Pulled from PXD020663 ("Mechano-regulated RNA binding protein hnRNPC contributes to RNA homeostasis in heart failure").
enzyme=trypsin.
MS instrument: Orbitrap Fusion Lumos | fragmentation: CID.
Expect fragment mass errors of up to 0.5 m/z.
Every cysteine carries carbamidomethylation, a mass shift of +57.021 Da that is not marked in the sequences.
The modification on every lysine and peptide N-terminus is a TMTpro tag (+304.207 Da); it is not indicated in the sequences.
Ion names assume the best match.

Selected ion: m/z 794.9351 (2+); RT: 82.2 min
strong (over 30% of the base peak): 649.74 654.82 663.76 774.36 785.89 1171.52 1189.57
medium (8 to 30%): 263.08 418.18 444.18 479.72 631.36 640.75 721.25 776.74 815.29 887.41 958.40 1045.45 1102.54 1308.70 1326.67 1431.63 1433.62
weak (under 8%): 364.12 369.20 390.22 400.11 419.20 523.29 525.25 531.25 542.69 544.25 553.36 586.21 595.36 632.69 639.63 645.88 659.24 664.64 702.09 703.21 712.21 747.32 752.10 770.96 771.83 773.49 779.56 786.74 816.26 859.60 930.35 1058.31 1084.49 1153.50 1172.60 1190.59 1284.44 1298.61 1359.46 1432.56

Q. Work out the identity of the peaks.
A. 263.08 y2 +PF; 400.11 y3 +H; 544.25 y5 +GS; 815.29 y8 +IAS; 930.35 y9 +D; 1058.31 y10 +Q; 1171.52 y11 +L; 586.21 y11^2; 418.18 b1 +I; 531.25 b2 +L; 659.24 b3 +Q; 774.36 b4 +D; 887.41 b5 +I; 958.40 b6 +A; 1045.45 b7 +S; 1102.54 b8 +G; 1189.57 b9 +S; 1326.67 b10 +H; 663.76 b10^2; 1153.50 y11-H2O; 1084.49 b8-H2O; 1308.70 b10-H2O; 654.82 b10-H2O^2; 390.22 a1; 631.36 a3; 859.60 a5; 1298.61 a10; 785.89 precursor-H2O^2; 419.20 b1 isotope; 816.26 y8 isotope; 1190.59 b9 isotope

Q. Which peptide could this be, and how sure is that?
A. ILQDIASGSHPF [almost certain, 99%]

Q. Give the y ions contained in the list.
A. y2, y3, y5, y8, y9, y10 and y11.

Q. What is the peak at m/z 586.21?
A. Peak at m/z 586.21, assigned y11^2: the last 11 residues (LQDIASGSHPF), charge 2+.